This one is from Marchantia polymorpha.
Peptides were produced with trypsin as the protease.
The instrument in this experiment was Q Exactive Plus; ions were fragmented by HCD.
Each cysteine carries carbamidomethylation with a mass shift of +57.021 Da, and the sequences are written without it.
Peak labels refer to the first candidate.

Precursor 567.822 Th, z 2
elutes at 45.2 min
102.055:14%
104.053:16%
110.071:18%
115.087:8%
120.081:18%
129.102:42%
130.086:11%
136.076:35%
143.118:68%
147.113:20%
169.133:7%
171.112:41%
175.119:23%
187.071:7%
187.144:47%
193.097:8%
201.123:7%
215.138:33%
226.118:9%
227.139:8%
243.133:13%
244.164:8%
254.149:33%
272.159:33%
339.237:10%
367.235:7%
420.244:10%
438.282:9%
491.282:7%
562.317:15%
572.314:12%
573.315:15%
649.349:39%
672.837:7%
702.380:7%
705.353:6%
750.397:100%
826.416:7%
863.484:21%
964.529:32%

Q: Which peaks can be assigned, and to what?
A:
147.113,y1
420.244,y4
491.282,y5
562.317,y6
649.349,y7
750.397,y8
863.484,y9
964.529,y10
171.112,b2
272.159,b3
129.102,y1-H2O
130.086,y1-NH3
201.123,y2-NH3
254.149,b3-H2O
367.235,b4-H2O
143.118,a2
244.164,a3
187.144,int. IT-CO
215.138,int. IT

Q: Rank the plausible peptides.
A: GITITSAATTAK - high, 99%

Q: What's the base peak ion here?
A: m/z 750.397 = y8; the last 8 residues (TSAATTAK), charge 1+.

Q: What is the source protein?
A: Elongation factor G, chloroplastic (AXG93_4577s1040, A0A176W5Y1), residues 152 to 163.

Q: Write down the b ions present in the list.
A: b2 and b3.